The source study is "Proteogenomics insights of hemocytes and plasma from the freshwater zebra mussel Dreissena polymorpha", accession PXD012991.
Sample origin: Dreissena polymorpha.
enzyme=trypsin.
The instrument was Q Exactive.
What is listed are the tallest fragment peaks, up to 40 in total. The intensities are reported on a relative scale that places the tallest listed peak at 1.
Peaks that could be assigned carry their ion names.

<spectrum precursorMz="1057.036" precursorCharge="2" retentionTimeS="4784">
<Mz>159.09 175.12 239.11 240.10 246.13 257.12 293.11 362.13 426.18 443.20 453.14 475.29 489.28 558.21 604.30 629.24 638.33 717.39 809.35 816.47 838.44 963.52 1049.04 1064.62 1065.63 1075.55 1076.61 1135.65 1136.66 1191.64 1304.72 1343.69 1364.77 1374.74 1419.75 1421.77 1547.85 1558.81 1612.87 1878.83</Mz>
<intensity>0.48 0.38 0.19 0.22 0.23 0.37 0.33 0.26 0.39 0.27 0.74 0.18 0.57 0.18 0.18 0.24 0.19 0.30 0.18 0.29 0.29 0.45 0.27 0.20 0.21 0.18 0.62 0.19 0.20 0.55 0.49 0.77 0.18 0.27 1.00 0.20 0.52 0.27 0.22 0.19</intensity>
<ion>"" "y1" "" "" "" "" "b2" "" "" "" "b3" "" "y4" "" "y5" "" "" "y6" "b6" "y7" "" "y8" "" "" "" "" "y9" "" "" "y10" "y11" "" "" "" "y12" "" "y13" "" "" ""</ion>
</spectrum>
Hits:
  YEC(+57.02)LKDLDLFVLDNSIR (prob. 0.99)
Formula: C94H149N23O30S
Bonds covered: 13 of 16
Measured neutral mass: 2112.057 Da
Order taken from the database: Y1-E2, N14-I16